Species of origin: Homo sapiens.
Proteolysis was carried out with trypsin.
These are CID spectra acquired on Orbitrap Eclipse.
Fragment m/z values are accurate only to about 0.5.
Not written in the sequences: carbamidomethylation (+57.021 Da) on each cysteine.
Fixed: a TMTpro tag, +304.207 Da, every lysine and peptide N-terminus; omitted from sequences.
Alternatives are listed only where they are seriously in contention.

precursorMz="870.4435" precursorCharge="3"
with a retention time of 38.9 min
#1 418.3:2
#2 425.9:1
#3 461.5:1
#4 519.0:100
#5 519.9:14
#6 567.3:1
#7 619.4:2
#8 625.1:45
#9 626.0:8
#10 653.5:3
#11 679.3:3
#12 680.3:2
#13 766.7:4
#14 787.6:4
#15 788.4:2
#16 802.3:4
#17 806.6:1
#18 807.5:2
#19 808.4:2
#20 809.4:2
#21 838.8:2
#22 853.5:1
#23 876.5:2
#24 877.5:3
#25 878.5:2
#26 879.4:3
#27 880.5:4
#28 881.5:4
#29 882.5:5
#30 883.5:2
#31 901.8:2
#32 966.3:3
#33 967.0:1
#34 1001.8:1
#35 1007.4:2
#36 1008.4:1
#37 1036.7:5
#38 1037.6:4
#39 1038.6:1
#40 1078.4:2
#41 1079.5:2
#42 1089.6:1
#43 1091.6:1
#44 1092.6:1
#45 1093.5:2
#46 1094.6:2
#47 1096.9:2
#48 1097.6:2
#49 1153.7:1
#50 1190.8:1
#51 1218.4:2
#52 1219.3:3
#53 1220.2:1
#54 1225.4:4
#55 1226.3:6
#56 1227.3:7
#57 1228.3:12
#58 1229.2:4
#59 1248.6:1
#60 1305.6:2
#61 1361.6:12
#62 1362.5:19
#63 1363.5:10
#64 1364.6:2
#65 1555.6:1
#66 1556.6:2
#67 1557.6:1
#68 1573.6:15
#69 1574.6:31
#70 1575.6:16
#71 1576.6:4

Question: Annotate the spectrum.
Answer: {"b(4) 2+": 519.0, "b(6) 2+": 625.1, "b(7) 2+": 653.5, "y(6)": 679.3, "b(9) 2+": 766.7, "y(15) 2+": 787.6, "b(10) 2+": 802.3, "y(7)": 808.4, "y(8)": 879.4, "y(17) 2+": 880.5, "b(13) 2+": 966.3, "b(4)": 1036.7, "y(18) 2+": 1096.9, "b(18) 2+": 1218.4, "y(13)": 1361.6, "y(15)": 1573.6}

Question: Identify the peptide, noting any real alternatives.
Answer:
1) IKADPDGPEAQAEACSGER - 0.99

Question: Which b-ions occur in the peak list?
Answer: b4, b6, b7, b9, b10, b13 and b18.

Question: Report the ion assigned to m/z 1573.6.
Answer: m/z 1573.6: y(15), the last 15 residues (PDGPEAQAEACSGER), charge 1+.

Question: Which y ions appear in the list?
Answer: y6, y7, y8, y13, y15, y17 and y18.

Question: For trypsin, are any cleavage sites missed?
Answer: Yes, 1: after K2.